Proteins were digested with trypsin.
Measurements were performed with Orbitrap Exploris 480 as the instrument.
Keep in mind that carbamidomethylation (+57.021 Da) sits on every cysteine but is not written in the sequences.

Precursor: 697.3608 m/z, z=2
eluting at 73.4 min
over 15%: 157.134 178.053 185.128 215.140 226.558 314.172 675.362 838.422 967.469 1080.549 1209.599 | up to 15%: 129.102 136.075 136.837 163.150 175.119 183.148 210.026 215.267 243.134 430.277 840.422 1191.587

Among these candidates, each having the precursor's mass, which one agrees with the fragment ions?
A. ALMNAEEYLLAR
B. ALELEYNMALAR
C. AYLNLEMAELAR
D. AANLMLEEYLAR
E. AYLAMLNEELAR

The answer is B. Matched b and y ions: 3 for A, 9 for B, 1 for C, 1 for D and 1 for E.

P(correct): 0.99
Annotation:
- 175.119: y1
- 430.277: y4
- 675.362: y6
- 838.422: y7
- 967.469: y8
- 1080.549: y9
- 1209.599: y10
- 185.128: b2
- 314.172: b3
- 1191.587: y10-H2O
- 157.134: a2
- 215.140: int LE-CO
- 243.134: int LE
- 136.075: Imm-Y